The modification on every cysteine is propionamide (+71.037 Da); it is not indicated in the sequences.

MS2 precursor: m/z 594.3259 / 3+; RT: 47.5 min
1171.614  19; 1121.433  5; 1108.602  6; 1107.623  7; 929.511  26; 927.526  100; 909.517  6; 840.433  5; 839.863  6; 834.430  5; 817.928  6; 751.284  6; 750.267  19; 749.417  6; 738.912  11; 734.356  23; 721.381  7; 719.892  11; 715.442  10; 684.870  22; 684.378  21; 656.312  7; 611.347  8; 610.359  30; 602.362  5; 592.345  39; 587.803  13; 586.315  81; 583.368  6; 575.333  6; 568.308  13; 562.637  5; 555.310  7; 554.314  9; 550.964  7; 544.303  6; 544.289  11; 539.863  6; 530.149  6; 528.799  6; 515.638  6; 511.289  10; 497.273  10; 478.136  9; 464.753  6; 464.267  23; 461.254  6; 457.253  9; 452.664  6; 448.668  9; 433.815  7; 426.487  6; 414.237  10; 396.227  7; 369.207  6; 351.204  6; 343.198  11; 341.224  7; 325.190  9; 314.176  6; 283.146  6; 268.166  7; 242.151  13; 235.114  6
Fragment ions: 602.362 (y4) | 715.442 (y5 +L) | 927.526 (y7 +PD) | 464.267 (y7^2) | 1171.614 (y9 +PM[Oxidation]) | 586.315 (y9^2) | 684.378 (y11^2 +PV) | 719.892 (y12^2 +A) | 834.430 (y14^2 +QT) | 242.151 (b2 +LQ) | 343.198 (b3 +T) | 414.237 (b4 +A) | 511.289 (b5 +P) | 610.359 (b6 +V) | 817.928 (b14^2) | 909.517 (y7-18) | 1107.623 (y9-64) | 554.314 (y9-64^2) | 325.190 (b3-18) | 396.227 (b4-18) | 592.345 (b6-18) | 268.166 (internal APV)
Peptide matches: {"LQTAPVPM[Oxidation]PDLK[Glutaryl]NVK": 0.70, "LQTAPVP[Oxidation]MPDLK[Glutaryl]NVK": 0.15}
The peaks do not settle the modification site.
Taxon: Homo sapiens

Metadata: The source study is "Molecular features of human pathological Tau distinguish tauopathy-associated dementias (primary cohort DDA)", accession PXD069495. Material from Homo sapiens was analysed. Sample details: material: cerebral cortex; clinical group: Alzheimer disease; extract: sarkosyl-insoluble fraction. Proteins were proteolysed with trypsin. Mass spectrometer: timsTOF Pro.